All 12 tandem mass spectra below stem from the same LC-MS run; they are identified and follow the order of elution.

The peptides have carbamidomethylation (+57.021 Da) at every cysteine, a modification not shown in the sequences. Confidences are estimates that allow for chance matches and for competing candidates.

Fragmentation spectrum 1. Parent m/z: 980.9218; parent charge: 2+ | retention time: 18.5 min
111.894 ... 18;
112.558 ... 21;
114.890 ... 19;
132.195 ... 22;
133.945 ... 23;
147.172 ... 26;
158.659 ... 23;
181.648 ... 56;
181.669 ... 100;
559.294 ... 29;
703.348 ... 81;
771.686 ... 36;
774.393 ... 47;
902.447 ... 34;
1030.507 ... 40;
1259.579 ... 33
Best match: GTDAGGDQGGDQQASGGQQAR
Reliability: high
Other possibilities: none close
Fragment ions:
- y5, 559.294
- y7, 703.348
- y8, 774.393
- y9, 902.447
- y10, 1030.507
- y13, 1259.579

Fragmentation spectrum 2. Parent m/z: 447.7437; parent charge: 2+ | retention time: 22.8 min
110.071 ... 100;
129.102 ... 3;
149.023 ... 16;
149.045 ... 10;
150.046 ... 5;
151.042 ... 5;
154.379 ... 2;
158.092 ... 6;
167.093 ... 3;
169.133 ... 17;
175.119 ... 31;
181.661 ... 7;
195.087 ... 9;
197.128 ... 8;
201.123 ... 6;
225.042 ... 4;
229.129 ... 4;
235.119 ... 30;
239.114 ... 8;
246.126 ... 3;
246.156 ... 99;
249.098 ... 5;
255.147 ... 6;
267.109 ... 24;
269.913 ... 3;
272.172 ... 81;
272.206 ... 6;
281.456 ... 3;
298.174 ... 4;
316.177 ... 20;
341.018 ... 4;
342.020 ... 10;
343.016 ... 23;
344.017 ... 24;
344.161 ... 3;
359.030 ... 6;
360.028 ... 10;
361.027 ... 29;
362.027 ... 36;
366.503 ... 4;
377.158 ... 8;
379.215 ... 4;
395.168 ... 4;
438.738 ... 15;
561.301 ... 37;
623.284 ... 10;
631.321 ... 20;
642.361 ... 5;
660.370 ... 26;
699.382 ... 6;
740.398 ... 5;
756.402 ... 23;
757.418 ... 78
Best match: HPVTVDAR
Reliability: very high
Other possibilities: none close
Fragment ions:
- H immonium, 110.071
- y1-NH3, 158.092
- int PV-CO, 169.133
- y1, 175.119
- int PV, 197.128
- int VT, 201.123
- y2-NH3, 229.129
- b2, 235.119
- y2, 246.156
- int PVT, 298.174
- b3-H2O, 316.177
- y3-NH3, 344.161
- y7++, 379.215
- precursor-H2O++, 438.738
- y5, 561.301
- b6-H2O, 631.321
- y6-H2O, 642.361
- y6, 660.370
- y7-NH3, 740.398
- y7, 757.418

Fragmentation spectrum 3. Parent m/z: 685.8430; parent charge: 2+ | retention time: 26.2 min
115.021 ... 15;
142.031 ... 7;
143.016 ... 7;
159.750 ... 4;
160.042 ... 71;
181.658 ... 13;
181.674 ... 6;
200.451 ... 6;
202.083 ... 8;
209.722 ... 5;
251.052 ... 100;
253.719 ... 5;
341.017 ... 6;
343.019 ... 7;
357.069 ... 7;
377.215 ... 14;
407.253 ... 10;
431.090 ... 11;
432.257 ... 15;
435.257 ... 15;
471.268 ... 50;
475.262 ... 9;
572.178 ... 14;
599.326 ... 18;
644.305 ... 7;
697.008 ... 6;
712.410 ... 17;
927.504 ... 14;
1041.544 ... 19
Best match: NSQNSQIQPQAR
Reliability: very high
Other possibilities: none close
Fragment ions:
- b2, 202.083
- y4, 471.268
- y5, 599.326
- y6, 712.410
- y8, 927.504
- y9, 1041.544

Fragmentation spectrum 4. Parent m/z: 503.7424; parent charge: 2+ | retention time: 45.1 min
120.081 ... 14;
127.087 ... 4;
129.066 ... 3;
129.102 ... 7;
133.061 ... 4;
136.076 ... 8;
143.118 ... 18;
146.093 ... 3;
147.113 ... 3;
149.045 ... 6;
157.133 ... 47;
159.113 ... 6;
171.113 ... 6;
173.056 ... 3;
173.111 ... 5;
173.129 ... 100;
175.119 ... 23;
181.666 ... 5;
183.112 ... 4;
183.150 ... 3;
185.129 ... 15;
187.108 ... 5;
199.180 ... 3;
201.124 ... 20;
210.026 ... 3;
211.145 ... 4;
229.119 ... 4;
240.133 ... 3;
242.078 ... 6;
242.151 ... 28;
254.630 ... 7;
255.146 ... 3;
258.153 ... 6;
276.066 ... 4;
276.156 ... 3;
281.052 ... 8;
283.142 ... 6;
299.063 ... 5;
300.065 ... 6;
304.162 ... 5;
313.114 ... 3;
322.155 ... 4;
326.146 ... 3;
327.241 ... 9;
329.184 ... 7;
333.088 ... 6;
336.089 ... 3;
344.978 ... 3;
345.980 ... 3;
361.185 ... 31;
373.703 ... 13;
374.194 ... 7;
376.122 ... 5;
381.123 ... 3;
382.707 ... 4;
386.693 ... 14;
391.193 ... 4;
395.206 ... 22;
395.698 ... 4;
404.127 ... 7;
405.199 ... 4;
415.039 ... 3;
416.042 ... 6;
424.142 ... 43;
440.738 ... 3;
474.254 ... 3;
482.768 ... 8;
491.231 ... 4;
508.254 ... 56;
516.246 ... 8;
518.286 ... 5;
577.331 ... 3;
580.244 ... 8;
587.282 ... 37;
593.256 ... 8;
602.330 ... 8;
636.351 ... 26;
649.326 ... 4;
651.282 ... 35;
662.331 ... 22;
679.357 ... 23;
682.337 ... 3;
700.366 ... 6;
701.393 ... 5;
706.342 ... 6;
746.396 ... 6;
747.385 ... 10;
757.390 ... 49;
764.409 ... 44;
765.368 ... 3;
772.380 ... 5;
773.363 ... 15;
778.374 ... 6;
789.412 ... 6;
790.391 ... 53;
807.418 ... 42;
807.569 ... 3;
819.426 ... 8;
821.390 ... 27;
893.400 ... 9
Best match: IDEMIEEK
Reliability: high
Other possibilities: none close
Fragment ions:
- y1-H2O, 129.102
- y1, 147.113
- a2, 201.124
- b2, 229.119
- y2, 276.156
- y3, 405.199
- y4, 518.286
- y5, 649.326
- y6, 778.374
- y7, 893.400

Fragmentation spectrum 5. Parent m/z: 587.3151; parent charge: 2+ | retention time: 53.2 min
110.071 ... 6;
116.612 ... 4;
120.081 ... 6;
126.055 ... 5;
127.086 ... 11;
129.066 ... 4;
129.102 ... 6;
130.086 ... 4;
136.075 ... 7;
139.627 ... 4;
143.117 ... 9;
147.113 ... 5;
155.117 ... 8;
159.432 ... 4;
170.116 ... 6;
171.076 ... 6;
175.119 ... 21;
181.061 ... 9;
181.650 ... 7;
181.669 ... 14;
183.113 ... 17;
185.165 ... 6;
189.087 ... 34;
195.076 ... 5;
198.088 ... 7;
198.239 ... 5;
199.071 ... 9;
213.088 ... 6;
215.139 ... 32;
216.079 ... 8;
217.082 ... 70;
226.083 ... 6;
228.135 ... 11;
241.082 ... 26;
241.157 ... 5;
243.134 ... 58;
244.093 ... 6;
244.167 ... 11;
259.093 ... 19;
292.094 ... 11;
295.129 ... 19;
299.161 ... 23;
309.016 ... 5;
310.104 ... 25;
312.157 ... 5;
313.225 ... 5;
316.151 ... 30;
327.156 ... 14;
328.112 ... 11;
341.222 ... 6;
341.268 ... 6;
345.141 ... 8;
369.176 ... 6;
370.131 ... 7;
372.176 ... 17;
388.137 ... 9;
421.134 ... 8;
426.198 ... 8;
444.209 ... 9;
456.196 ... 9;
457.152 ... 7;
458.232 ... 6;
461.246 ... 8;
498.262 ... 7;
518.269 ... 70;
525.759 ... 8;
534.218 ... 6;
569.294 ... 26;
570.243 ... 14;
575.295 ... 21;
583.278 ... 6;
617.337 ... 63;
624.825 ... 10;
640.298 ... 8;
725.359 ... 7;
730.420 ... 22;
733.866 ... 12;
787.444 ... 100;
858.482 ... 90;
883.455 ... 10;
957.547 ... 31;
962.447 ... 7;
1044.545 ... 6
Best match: SEVAGLVGANTR
Reliability: very high
Other possibilities: none close
Fragment ions:
- int AG, 129.066
- y1, 175.119
- a2, 189.087
- b2-H2O, 199.071
- b2, 217.082
- int VAG, 228.135
- b3, 316.151
- b4-H2O, 369.176
- b5-H2O, 426.198
- b5, 444.209
- y4, 461.246
- y5, 518.269
- y6, 617.337
- y7, 730.420
- y8, 787.444
- y9, 858.482
- y10, 957.547

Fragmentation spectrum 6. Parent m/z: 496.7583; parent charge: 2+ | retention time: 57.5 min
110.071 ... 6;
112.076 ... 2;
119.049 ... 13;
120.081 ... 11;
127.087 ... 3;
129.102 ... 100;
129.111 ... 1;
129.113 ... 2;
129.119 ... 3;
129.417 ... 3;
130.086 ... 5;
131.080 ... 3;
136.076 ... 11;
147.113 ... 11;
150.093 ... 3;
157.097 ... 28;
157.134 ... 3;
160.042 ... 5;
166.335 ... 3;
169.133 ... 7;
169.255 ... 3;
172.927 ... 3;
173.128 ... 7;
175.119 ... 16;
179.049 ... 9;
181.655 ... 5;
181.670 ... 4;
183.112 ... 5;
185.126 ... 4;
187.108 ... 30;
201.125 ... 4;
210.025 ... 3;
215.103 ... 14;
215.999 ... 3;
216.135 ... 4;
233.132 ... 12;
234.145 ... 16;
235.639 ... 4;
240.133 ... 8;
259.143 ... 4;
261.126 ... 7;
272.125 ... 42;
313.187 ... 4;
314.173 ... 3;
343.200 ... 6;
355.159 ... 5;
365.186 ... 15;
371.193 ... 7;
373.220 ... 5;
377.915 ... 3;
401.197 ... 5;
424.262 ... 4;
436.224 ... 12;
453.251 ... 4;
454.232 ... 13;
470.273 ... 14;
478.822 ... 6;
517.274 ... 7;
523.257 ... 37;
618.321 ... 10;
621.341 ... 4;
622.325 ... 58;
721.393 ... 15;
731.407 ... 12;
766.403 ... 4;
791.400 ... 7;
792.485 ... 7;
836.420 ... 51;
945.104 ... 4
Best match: GVDVVSAMSK
Reliability: very high
Other possibilities: none close
Fragment ions:
- a2, 129.102
- y1-NH3, 130.086
- y1, 147.113
- b2, 157.097
- int VS, 187.108
- int VD, 215.103
- y2-H2O, 216.135
- y2, 234.145
- b3, 272.125
- int VDV, 314.173
- a4, 343.200
- y3, 365.186
- b4, 371.193
- y4, 436.224
- y5, 523.257
- y6, 622.325
- y7, 721.393
- y8, 836.420

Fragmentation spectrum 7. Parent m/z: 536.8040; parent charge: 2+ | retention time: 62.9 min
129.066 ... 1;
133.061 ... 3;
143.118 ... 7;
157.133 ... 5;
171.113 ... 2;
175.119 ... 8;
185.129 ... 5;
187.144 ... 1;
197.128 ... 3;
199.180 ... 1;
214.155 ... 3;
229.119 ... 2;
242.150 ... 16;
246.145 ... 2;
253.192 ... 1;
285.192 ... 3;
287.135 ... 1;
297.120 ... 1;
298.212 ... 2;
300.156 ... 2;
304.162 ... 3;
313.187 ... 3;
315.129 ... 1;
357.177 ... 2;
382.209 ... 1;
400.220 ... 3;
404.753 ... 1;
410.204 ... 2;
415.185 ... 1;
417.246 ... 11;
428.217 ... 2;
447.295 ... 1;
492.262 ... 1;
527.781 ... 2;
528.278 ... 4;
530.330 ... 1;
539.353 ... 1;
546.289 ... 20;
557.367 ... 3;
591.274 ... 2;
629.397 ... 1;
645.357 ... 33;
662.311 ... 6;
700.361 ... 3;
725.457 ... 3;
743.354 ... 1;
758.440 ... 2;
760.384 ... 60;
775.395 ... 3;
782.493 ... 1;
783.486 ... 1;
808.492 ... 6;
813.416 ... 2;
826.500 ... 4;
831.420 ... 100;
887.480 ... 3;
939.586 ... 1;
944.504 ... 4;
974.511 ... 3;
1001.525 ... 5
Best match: ALLLAGEETR
Reliability: high
Other possibilities: none close
Fragment ions:
- a2, 157.133
- y1, 175.119
- b2, 185.129
- y5-H2O++, 287.135
- b3, 298.212
- b6, 539.353
- y5, 591.274
- y6, 662.311
- y7, 775.395
Likely interfering peptide: VSEEVLLER (2+, m/z 537.30): y2 304.162, y3 417.246, y4 530.330, y5 629.397, y6 758.440, y7 887.480, y8 974.511

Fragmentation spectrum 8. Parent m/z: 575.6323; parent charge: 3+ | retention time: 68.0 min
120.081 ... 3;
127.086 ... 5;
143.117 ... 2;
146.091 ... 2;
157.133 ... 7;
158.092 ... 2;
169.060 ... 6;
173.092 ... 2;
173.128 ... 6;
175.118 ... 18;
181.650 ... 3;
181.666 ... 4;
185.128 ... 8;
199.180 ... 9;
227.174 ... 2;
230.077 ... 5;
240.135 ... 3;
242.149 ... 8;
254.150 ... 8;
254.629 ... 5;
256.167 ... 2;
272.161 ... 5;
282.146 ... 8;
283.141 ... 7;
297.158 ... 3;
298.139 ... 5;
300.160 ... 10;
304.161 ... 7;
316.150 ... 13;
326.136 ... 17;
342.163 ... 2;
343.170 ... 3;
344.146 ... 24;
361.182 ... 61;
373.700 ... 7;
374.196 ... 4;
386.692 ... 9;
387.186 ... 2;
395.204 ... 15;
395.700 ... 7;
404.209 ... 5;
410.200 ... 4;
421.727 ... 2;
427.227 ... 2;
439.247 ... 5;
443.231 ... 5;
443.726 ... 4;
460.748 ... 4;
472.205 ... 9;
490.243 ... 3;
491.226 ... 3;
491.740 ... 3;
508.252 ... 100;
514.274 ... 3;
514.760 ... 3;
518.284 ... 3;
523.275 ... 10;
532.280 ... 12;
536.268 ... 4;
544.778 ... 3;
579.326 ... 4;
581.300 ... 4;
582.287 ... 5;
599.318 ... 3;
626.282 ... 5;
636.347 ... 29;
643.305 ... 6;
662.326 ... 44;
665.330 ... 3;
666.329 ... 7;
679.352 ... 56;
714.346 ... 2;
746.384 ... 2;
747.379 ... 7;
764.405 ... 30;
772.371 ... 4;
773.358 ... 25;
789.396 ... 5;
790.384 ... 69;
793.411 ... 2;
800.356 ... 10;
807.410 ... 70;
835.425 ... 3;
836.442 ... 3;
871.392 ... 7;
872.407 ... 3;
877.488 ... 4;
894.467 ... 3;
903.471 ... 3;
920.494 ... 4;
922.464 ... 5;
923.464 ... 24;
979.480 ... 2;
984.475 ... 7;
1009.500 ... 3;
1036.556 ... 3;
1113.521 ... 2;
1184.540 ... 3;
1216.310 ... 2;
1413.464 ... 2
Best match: LALAATAELAGNTDEHK
Reliability: high
Other possibilities: none close
Fragment ions:
- a2, 157.133
- b2, 185.128
- y3-H2O, 395.204
- y12++, 643.305
- y14++, 714.346
- y7, 800.356
- y8, 871.392
- y9, 984.475
- y10, 1113.521
- y11, 1184.540

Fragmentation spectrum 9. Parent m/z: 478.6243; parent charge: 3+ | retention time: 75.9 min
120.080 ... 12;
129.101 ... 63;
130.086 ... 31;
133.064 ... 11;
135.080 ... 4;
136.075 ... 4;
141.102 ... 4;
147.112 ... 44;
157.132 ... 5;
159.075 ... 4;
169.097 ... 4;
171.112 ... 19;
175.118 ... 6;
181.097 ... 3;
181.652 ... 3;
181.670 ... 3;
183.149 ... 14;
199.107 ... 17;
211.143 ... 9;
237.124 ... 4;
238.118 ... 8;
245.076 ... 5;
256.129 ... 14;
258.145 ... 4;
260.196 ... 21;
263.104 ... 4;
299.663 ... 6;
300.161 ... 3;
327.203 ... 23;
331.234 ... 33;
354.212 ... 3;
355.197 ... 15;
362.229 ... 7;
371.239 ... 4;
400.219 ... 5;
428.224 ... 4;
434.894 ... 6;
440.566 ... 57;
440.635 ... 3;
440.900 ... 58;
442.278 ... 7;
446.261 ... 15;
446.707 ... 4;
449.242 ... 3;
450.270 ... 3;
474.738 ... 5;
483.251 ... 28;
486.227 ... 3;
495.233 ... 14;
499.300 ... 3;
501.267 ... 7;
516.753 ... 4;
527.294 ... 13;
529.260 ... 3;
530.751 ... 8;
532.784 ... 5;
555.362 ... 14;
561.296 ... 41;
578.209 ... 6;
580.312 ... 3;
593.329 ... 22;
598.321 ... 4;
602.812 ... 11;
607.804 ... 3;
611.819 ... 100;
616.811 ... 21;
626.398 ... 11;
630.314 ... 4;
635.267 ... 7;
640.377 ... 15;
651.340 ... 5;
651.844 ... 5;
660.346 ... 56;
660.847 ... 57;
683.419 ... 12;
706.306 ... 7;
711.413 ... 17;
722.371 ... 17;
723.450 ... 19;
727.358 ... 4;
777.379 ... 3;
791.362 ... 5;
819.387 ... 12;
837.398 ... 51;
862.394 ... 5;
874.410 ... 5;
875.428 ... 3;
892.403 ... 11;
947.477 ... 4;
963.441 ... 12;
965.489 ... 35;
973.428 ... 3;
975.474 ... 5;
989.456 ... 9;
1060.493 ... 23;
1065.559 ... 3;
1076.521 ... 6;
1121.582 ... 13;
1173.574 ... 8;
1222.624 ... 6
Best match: RDGVVLAPALAPVR
Reliability: high
Other possibilities: none close
Fragment ions:
- y1, 175.118
- y3-NH3, 354.212
- y7++, 362.229
- y3, 371.239
- b4, 428.224
- y4, 442.278
- a5, 499.300
- b5, 527.294
- y5, 555.362
- y6, 626.398
- b6, 640.377
- a7, 683.419
- b7, 711.413
- y7, 723.450
Likely interfering peptide: LPTGVKDEFDALK (3+, m/z 478.26): y1 147.112, b2 211.143, y2 260.196, y3 331.234, y4 446.261, y5 593.329, y6 722.371, y7 837.398, y8 965.489, y10 1121.582, b11 1173.574, y11 1222.624

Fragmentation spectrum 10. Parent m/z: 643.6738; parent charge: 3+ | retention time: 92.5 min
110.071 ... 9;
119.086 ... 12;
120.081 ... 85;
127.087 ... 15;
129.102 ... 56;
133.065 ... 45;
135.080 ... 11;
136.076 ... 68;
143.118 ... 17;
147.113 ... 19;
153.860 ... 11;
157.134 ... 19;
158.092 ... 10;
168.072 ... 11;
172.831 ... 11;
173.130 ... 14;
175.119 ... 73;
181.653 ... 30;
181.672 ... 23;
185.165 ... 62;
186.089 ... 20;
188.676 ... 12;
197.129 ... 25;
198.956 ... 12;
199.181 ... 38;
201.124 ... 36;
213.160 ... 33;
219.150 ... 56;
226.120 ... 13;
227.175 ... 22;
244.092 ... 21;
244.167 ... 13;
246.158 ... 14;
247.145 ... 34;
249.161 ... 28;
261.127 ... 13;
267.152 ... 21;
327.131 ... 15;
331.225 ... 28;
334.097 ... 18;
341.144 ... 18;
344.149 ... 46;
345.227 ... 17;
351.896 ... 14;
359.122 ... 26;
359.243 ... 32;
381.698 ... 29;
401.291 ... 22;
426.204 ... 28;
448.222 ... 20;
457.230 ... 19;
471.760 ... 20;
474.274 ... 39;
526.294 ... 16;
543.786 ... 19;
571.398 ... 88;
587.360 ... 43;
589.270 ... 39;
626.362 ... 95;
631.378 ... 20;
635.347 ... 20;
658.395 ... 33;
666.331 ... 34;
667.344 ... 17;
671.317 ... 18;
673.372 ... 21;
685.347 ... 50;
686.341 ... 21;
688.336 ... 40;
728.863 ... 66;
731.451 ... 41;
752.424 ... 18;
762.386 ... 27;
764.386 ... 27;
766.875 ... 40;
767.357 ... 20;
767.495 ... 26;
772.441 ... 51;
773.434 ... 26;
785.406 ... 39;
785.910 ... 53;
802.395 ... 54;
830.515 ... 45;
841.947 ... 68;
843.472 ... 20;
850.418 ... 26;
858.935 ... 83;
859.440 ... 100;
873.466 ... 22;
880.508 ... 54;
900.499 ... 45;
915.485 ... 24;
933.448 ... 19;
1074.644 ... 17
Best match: VFLLSPADVDVSPEERR
Reliability: very high
Other possibilities: none close
Fragment ions:
- F immonium, 120.081
- y1-NH3, 158.092
- y1, 175.119
- a2, 219.150
- b2, 247.145
- y2, 331.225
- y9++, 543.786
- y12++, 685.347
- y13++, 728.863
- y14++, 785.406
- y14++ isotope, 785.910
- y15++, 841.947
- b8, 843.472
- y16++, 915.485

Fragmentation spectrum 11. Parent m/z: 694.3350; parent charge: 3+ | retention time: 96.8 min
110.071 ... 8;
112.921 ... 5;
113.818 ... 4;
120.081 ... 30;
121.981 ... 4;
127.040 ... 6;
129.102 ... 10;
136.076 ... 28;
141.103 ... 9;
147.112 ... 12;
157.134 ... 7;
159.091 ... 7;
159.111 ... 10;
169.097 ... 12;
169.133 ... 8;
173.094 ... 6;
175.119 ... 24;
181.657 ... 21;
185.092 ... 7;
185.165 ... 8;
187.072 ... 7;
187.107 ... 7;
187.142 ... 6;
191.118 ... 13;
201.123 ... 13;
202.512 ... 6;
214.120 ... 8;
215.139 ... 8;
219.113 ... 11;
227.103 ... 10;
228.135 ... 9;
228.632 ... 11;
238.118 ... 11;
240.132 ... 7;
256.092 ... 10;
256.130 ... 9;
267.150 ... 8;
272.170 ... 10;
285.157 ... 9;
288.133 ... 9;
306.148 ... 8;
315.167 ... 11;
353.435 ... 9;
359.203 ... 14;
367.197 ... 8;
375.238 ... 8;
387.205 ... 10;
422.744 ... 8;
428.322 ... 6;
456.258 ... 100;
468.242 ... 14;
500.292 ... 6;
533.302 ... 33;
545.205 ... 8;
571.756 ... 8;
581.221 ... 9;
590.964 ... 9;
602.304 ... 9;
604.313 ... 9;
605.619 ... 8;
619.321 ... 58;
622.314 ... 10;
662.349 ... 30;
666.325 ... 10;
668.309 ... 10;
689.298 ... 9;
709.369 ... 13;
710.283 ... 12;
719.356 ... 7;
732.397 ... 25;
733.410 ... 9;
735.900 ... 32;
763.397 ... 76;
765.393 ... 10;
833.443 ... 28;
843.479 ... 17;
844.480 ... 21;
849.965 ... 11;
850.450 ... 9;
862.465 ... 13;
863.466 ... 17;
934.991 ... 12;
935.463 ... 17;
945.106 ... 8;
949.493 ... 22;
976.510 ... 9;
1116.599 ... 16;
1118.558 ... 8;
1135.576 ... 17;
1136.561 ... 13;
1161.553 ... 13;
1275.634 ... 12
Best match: GDGDFFAPSAPSVTLYPPSR
Reliability: high
Other possibilities: none close
Fragment ions:
- F immonium, 120.081
- Y immonium, 136.076
- y1, 175.119
- y4++, 228.632
- int APS-H2O, 238.118
- int APS, 256.130
- y3, 359.203
- y4, 456.258
- y5-NH3, 602.304
- y5, 619.321
- b7, 710.283
- y6, 732.397
- y7, 833.443
- y10, 1116.599
Likely interfering peptide: AFSVQMPALGESVTEGTVTR (3+, m/z 694.02): b2 219.113, b3 306.148, y3 375.238, y5 533.302, y6 662.349, y7 763.397, y8 862.465, y9 949.493

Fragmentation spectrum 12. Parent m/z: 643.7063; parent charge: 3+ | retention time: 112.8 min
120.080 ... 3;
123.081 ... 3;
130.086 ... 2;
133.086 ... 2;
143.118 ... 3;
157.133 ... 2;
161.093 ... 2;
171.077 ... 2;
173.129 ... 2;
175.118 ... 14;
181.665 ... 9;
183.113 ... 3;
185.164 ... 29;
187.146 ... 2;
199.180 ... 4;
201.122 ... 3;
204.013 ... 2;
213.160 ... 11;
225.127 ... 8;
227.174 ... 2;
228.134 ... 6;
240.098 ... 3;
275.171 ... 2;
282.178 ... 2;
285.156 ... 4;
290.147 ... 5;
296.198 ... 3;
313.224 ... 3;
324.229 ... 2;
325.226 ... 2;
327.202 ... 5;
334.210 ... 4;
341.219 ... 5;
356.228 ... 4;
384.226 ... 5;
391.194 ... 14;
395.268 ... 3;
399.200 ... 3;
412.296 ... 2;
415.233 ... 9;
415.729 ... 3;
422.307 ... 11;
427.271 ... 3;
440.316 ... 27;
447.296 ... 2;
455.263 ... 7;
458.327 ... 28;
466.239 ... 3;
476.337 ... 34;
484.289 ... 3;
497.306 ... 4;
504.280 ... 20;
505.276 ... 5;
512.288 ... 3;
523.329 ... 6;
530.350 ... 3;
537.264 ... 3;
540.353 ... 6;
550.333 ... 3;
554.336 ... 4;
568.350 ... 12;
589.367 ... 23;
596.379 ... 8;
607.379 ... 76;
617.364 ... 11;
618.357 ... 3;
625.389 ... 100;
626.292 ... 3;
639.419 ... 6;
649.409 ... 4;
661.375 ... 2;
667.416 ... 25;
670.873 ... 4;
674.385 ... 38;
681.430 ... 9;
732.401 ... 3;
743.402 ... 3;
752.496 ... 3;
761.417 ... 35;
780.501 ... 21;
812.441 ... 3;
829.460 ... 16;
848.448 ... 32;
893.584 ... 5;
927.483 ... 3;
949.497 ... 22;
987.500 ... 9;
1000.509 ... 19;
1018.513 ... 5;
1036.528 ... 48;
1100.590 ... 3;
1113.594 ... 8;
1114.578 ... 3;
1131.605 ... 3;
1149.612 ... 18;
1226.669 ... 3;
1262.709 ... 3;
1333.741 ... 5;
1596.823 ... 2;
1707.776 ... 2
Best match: VLGGLGVAIISTSSGLLTDR
Reliability: very high
Other possibilities: none close
Fragment ions:
- int IS-CO, 173.129
- y1, 175.118
- int IS-H2O, 183.113
- a2, 185.164
- int II-CO, 199.180
- int IS, 201.122
- b2, 213.160
- int II, 227.174
- int LGG, 228.134
- int GGLG, 285.156
- y2, 290.147
- b4, 327.202
- int LGGL, 341.219
- y3, 391.194
- b6, 497.306
- y4, 504.280
- b7, 596.379
- y5, 617.364
- a8, 639.419
- b8-H2O, 649.409
- b8, 667.416
- y6, 674.385
- y7-H2O, 743.402
- y7, 761.417
- b9, 780.501
- y8, 848.448
- b10, 893.584
- y9, 949.497
- y10-H2O, 1018.513
- y10, 1036.528
- y11-H2O, 1131.605
- y11, 1149.612
- y12, 1262.709
- y13, 1333.741

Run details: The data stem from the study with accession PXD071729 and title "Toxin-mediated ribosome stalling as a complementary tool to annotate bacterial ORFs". Source organism: Mycobacterium tuberculosis H37Rv. Protein cleavage by trypsin. Source instrument: Orbitrap Eclipse.